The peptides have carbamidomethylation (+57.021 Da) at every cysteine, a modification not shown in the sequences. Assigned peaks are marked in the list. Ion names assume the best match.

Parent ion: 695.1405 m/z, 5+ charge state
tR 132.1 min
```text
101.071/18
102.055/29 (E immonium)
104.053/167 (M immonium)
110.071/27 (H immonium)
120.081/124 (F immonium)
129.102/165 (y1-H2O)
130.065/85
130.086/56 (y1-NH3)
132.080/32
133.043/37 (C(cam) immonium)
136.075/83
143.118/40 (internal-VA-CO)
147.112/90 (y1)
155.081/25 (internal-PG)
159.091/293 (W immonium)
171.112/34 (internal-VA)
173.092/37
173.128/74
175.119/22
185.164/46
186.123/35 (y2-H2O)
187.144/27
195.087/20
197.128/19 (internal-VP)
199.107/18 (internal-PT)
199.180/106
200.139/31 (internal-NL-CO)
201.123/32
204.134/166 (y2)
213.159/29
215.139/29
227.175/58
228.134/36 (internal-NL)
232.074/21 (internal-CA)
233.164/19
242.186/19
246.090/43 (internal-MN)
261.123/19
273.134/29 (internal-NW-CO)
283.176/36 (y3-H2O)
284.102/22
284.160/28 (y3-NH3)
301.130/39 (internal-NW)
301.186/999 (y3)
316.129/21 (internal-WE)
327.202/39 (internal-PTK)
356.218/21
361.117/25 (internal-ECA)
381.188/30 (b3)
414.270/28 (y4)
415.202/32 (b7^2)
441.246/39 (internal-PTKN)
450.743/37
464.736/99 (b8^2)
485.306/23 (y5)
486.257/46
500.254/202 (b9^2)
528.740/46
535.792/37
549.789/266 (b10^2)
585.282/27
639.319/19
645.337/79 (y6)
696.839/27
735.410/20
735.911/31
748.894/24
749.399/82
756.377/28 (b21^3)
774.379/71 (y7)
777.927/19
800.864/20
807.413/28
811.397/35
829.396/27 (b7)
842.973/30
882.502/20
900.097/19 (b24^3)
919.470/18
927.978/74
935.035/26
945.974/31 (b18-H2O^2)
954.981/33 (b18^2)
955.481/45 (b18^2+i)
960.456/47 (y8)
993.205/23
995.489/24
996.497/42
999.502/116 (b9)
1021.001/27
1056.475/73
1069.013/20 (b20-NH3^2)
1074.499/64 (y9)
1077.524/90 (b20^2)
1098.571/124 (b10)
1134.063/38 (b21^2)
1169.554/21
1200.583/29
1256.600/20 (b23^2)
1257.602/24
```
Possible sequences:
* KDHPFGFVAVPTKNPDGTMNLMNWECAIPGK (0.99)
Mods: only the fixed ones
Calculated monoisotopic mass: 3470.6574 Da
Precursor mass error: +2.5 ppm
Share of listed intensity explained: 71%
Bonds covered: 17 of 30
From protein: SUMO-conjugating enzyme UBC9 (UBE2I, P63279)
Species: Homo sapiens
Neutral mass: 3470.666 Da

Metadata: Species: Homo sapiens. The enzyme used for digestion was trypsin. The spectra were recorded with HCD fragmentation.